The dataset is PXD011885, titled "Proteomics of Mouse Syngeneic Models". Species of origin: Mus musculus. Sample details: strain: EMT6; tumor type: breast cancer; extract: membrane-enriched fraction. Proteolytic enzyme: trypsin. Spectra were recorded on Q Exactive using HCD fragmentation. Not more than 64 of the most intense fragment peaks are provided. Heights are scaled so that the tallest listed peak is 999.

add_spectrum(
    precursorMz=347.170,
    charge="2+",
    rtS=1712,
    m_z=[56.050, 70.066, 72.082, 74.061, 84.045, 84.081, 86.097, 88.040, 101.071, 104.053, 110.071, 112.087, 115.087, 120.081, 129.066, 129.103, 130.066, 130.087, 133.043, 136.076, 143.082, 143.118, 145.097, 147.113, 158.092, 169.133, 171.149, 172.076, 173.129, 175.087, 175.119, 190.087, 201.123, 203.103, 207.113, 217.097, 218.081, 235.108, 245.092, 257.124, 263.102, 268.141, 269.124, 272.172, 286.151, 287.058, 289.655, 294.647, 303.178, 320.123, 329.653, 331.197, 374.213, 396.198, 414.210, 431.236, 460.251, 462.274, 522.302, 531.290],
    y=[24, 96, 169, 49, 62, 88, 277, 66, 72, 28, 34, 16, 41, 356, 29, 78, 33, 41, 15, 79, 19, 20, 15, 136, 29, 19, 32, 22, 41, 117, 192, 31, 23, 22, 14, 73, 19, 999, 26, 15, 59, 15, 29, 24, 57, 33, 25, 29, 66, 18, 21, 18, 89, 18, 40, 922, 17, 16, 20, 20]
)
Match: DFGAAGR [0.70]; else other [0.30]
Observed mass: 692.325 Da
Fragment assignments: a2 235.108, y5 431.236, imm F 120.081, y1 175.119, y4 374.213, int(GA-CO) 101.071, y3 303.178, a1 88.040, b2 263.102, y3-NH3 286.151, int(AA-CO) 115.087, y5-NH3 414.210, int(GA) 129.066, y1-NH3 158.092, b2-H2O 245.092, y6²⁺ 289.655, int(AA) 143.082, b3 320.123, imm R-NH3 112.087, int(GAAG) 257.124